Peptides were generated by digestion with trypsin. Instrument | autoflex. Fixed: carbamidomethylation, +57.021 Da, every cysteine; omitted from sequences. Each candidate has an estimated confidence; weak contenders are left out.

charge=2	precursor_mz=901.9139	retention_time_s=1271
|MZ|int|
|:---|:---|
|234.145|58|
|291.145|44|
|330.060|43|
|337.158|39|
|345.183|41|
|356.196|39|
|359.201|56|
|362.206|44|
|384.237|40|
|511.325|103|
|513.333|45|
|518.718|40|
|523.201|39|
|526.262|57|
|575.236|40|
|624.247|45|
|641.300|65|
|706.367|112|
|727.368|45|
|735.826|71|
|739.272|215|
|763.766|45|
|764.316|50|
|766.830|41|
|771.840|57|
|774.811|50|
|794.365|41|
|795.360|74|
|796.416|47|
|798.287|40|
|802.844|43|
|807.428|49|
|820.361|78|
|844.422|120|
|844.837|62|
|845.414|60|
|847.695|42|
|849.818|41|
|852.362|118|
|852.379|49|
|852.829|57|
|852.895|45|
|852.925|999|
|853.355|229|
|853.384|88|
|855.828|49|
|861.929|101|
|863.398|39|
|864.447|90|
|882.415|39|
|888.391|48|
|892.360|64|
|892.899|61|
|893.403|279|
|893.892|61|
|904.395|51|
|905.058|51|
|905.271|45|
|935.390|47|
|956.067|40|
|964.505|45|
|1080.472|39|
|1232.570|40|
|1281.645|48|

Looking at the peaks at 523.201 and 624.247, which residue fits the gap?
The residue matching the gap of 101.046 is threonine (T), residue mass 101.048.

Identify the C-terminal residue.
Lysine, written K.

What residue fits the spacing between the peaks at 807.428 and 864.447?
Observed 57.019, residue mass 57.021, matched to glycine (G).

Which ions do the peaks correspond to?
y(2): 234.145
y(3): 362.206
y(7): 706.367
y(8): 807.428
y(9): 864.447
b(4): 523.201
b(5): 624.247
b(6): 739.272
y(3)-17: 345.183
b(6)-98: 641.300
b(16)-17^2: 820.361
precursor-98^2: 852.925
precursor-18^2: 892.899
precursor-17^2: 893.403

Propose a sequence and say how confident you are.
RAQS(+79.97)TDSLGTSGSLQSK (high, 85%); RAQST(+79.97)DSLGTSGSLQSK (very low, 10%)
The doubt is over which residue is modified.

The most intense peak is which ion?
The identity of the m/z 852.925 peak is precursor-98^2: the whole peptide after loss of phosphoric acid.

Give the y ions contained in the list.
y2, y3, y7, y8 and y9.

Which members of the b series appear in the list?
b4, b5 and b6.

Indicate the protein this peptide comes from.
Rab GTPase-binding effector protein 1 (RABEP1, Q15276), residues 404 to 420.